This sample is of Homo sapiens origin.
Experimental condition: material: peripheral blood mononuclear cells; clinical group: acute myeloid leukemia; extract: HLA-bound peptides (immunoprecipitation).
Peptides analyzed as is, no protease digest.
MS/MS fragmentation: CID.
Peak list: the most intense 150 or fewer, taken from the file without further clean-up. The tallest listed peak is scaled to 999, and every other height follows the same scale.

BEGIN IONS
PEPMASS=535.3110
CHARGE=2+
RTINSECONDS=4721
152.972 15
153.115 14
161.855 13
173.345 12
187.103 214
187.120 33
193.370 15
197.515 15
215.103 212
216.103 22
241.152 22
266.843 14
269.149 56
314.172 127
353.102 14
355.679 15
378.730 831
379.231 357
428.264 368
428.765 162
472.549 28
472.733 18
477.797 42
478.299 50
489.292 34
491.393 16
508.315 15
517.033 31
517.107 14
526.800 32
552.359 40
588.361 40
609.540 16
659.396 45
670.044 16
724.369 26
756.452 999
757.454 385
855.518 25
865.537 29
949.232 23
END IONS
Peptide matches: {"DVVPAVRKW": "99%"}
Modified residues: none
Calculated monoisotopic mass: 1068.6080 Da
Backbone bonds with an ion: 6 of 8
Source protein: Enolase-phosphatase E1 (ENOPH1, Q9UHY7)
Taxon: Homo sapiens
Precursor neutral mass: 1068.607 Da
Residues the ladder does not order: R7-W9
Interpreted peaks: y3 489.292 | y4 588.361 | y5 659.396 | y6 756.452 | y6^2+ 378.730 | y7 855.518 | y7^2+ 428.264 | y8^2+ 477.797 | b2 215.103 | b3 314.172 | parent-NH3^2+ 526.800 | internal PAVRK 552.359 | b2 isotope 216.103 | y6^2+ isotope 379.231 | y7^2+ isotope 428.765 | y8^2+ isotope 478.299 | y6 isotope 757.454